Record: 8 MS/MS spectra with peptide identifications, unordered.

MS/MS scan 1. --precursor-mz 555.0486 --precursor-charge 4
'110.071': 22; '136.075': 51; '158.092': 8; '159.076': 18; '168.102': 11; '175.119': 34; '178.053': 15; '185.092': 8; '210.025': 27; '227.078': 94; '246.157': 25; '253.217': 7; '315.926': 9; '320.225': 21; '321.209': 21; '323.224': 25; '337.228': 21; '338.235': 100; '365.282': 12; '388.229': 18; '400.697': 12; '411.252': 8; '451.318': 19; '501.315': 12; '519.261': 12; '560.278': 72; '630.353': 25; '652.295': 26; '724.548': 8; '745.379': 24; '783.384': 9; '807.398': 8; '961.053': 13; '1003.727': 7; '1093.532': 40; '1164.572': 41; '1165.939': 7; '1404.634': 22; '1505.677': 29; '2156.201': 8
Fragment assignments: y(1) +R 175.119, y(2) +A 246.157, y(4) +AA 388.229, y(5) +I 501.315, y(6) +E 630.353, b(5)++ 400.697, b(8) +VHG 1093.532, b(9) +A 1164.572, y(1)-NH3 158.092, immonium H 110.071
Peptide candidates:
* [TMTpro]-EGGHDVHGAPLGGVEIAAAR (confidence 0.90)
Matched intensity: 25%; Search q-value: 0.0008

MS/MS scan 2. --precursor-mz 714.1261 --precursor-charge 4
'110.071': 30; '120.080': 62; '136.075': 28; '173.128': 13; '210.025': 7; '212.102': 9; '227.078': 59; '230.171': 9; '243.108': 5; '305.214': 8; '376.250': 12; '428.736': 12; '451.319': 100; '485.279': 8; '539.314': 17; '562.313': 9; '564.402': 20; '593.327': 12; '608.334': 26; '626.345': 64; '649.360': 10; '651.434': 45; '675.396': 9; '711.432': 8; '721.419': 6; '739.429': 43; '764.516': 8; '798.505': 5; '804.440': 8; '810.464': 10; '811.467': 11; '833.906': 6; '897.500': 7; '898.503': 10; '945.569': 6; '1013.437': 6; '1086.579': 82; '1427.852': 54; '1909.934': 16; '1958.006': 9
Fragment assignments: y(1) +K[TMTpro] 451.319, y(2) +I 564.402, y(3) +S 651.434, y(4) +F 798.505, y(5) +F 945.569, b(1) +[TMTpro]-A 376.250, b(2) +Y 539.314, b(3) +S 626.345, b(4) +I 739.429, b(5) +A 810.464, b(6) +S 897.500, b(12)++ 833.906, b(3)-H2O 608.334, b(4)-H2O 721.419, a(4) 711.432, PN internal 212.102, immonium H 110.071, immonium F 120.080, immonium Y 136.075, cleaved tag 305.214
Peptide candidates:
* [TMTpro]-AYSIASPNYEEHLEFFSIK[TMTpro] (confidence 0.99)
Matched intensity: 59%; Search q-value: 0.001

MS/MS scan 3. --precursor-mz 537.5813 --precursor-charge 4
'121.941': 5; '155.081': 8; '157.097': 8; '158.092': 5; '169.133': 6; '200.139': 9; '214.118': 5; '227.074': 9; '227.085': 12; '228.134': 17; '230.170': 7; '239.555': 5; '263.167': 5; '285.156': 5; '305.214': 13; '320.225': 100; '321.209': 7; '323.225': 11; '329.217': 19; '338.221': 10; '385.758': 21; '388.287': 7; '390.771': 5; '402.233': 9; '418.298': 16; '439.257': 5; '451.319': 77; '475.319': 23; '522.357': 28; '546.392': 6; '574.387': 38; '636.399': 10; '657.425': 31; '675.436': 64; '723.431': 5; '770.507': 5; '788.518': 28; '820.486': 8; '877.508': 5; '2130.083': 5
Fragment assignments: y(1) +K[TMTpro] 451.319, y(2) +A 522.357, y(3) +N 636.399, y(4) +S 723.431, y(5) +P 820.486, y(6) +G 877.508, y(6)++ 439.257, b(1) +[TMTpro]-L 418.298, b(2) +G 475.319, b(3) +V 574.387, b(4) +T 675.436, b(5) +L 788.518, y(5)-NH3++ 402.233, b(4)-H2O 657.425, b(5)-H2O 770.507, a(3) 546.392, GP internal 155.081, GV internal 157.097, NI-CO internal 200.139, VN internal 214.118, NI internal 228.134, NIG internal 285.156, cleaved tag 305.214
Peptide candidates:
* [TMTpro]-LGVTLVNIGVGPSNAK[TMTpro] (confidence 0.99)
Matched intensity: 64%; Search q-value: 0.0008

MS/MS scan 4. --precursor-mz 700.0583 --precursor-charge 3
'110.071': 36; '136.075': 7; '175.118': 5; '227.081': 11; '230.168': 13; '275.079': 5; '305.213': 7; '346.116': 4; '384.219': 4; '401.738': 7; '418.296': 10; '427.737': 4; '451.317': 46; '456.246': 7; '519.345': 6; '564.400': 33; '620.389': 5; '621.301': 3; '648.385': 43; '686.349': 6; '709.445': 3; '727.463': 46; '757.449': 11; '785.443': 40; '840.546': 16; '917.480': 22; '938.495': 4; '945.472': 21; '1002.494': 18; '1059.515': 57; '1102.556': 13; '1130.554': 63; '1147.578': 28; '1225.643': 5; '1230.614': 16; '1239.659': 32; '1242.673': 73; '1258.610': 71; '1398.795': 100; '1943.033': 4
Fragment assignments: y(1) +K[TMTpro] 451.317, y(2) +L 564.400, y(3) +Y 727.463, y(4) +I 840.546, b(1) +[TMTpro]-L 418.296, b(2) +T 519.345, b(3) +E 648.385, b(4) +H 785.443, b(5) +C[Carbamidomethyl] 945.472, b(6) +G 1002.494, b(7) +G 1059.515, b(8) +A 1130.554, b(9) +Q 1258.610, b(10)++ +I 686.349, b(4)-H2O++ 384.219, b(9)-NH3++ 621.301, a(3) 620.389, a(4) 757.449, a(5) 917.480, a(8) 1102.556, a(9) 1230.614, C[Carbamidomethyl]GG internal 275.079, C[Carbamidomethyl]GGA internal 346.116, immonium H 110.071, immonium Y 136.075, cleaved tag 305.213
Peptide candidates:
* [TMTpro]-LTEHC[Carbamidomethyl]GGAQIYLK[TMTpro] (confidence 0.99)
Matched intensity: 67%; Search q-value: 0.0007

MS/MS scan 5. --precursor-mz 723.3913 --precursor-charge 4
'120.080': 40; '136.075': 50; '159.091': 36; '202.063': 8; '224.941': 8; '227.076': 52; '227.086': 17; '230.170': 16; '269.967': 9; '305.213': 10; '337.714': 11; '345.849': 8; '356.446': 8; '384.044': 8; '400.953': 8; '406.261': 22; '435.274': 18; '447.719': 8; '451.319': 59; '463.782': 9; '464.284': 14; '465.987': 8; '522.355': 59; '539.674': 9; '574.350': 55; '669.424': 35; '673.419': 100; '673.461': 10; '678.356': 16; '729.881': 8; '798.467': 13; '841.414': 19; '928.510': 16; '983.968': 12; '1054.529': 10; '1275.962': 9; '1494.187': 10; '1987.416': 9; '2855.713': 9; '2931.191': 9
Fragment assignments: y(1) +K[TMTpro] 451.319, y(2) +A 522.355, y(3) +F 669.424, y(4) +E 798.467, b(1) +[TMTpro]-T 406.261, b(3) +PA 574.350, b(4) +V 673.419, immonium F 120.080, immonium Y 136.075, immonium W 159.091, cleaved tag 305.213
Peptide candidates:
* [TMTpro]-TPAVLTGAGSAWYDVVAEEFAK[TMTpro] (confidence 0.90)
Matched intensity: 57%; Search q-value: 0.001

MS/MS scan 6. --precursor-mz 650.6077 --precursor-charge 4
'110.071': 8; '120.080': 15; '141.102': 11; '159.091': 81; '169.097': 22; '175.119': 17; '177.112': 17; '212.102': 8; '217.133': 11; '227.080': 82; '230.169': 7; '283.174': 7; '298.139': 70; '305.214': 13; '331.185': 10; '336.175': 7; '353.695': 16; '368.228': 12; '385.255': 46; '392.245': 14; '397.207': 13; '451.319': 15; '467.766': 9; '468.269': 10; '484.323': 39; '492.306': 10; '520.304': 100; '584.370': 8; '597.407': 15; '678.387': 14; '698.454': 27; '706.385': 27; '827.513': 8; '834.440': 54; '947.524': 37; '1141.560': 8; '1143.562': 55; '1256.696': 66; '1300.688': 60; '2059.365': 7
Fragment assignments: y(1) +R 175.119, y(3) +PL 385.255, y(4) +V 484.323, y(5) +L 597.407, y(6) +T 698.454, y(11) 1256.696, y(12)++ +V 678.387, b(1) +[TMTpro]-S 392.245, b(2) +Q 520.304, b(3) +W 706.385, b(4) +Q 834.440, b(5) +L 947.524, y(3)-NH3 368.228, a(2) 492.306, PA-CO internal 141.102, PA internal 169.097, PAE internal 298.139, PAEV internal 397.207, immonium F 120.080, immonium W 159.091, cleaved tag 305.214
Peptide candidates:
* [TMTpro]-SQWQLPAEVPFGEQTLVPLR (confidence 0.99)
Matched intensity: 66%; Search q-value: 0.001

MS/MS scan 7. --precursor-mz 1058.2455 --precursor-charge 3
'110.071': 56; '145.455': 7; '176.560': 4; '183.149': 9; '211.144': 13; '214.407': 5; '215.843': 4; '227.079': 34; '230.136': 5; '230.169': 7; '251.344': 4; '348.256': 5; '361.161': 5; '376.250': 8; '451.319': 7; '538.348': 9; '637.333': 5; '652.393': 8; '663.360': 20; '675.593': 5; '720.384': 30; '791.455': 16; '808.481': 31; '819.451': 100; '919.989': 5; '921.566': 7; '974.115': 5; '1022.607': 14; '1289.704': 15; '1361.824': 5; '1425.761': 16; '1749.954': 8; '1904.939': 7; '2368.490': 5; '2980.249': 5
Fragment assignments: y(1) +K[TMTpro] 451.319, y(2) +S 538.348, y(3) +N 652.393, y(5) +GV 808.481, y(6) +L 921.566, y(7) +T 1022.607, b(1) +[TMTpro]-A 376.250, b(4) +ASE 663.360, b(5) +G 720.384, b(6) +V 819.451, b(12) 1425.761, y(5)-NH3 791.455, a(1) 348.256, PI-CO internal 183.149, PI internal 211.144, immonium H 110.071
Peptide candidates:
* [TMTpro]-AASEGVPITSAHPLAEWETLGVNSK[TMTpro] (confidence 0.90)
Matched intensity: 71%; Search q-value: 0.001

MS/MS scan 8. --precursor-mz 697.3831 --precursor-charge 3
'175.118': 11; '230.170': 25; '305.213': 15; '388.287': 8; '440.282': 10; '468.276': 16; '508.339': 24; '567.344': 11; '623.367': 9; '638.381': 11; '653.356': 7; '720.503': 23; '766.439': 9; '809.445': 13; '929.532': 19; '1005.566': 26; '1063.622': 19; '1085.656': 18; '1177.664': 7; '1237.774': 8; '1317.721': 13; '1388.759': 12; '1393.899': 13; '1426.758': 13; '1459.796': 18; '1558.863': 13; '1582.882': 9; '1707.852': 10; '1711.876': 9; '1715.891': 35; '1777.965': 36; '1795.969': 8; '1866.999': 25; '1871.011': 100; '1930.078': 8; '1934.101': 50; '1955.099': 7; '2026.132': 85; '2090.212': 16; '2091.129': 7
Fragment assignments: y(1) +R 175.118, y(3) +LK[TMTpro] 720.503, y(6) +PMD 1063.622, y(7) +N 1177.664, b(1) +[TMTpro]-Y 468.276, b(2) +V 567.344, b(3) +A 638.381, b(5) +AG 766.439, y(9)-CH4SO 1317.721, y(10)-CH4SO 1388.759, y(11)-CH4SO 1459.796, y(12)-CH4SO 1558.863, a(1) 440.282, cleaved tag 305.213
Peptide candidates:
* [TMTpro]-YVAAGM[Oxidation]NPMDLK[TMTpro]R (confidence 0.90)
Matched intensity: 24%; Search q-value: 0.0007

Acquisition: Enzyme used for proteolysis: trypsin. The instrument used was Orbitrap Exploris 480. These are deconvoluted peaks, so an ion of higher charge, the precursor included, can appear at its 1+ m/z.